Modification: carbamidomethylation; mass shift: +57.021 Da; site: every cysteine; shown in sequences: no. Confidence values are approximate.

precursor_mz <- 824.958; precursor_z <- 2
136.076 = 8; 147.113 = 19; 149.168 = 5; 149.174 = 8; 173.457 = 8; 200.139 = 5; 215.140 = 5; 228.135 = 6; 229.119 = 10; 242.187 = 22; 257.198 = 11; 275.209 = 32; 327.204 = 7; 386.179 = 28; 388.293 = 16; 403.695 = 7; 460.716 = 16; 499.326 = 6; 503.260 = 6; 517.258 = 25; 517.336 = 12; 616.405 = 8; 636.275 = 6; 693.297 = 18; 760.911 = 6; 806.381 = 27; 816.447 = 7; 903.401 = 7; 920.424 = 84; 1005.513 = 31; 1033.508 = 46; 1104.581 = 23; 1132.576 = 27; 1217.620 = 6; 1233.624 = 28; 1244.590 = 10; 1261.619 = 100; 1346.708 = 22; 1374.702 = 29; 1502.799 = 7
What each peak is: 147.113 y1 +K, 275.209 y2 +K, 388.293 y3 +L, 517.336 y4 +E, 616.405 y5 +V, 386.179 b3 +RND, 636.275 b5 +SY, 693.297 b6 +G, 806.381 b7 +L, 403.695 b7++, 920.424 b8 +N, 460.716 b8++, 1033.508 b9 +I, 517.258 b9++, 1132.576 b10 +V, 1261.619 b11 +E, 1374.702 b12 +L, 1502.799 b13 +K, 257.198 y2-H2O, 499.326 y4-H2O, 903.401 b8-NH3, 1244.590 b11-NH3, 1005.513 a9, 1104.581 a10, 1233.624 a11, 1346.708 a12, 816.447 prec-NH3++, 200.139 int(LN-CO), 228.135 int(LN), 229.119 int(VE), 242.187 int(LK), 327.204 int(NIV), 136.076 immonium Y
Interpretation: RNDSYGLNIVELKK (99%)
Mods: none | Chemical formula: C72H121N21O23 | Monoisotopic mass: 1647.8944 Da | Explained intensity: 94% | From protein: Cytidylyltransferase (spsF, D5RFG0) | Protein positions: 299-312 | Taxon: Fusobacterium nucleatum | Residues the ladder does not order: R1-D3, S4-Y5

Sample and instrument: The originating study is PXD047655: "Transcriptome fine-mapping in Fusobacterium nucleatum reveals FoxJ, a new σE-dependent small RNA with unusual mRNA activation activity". The specimen is from Fusobacterium nucleatum subsp. nucleatum ATCC 23726. Experimental condition: strain: ATCC 23726; material: cells; genome: NZ_CP028109.1. Cleaved with trypsin. Spectra were acquired by HCD fragmentation; the instrument was Orbitrap Fusion.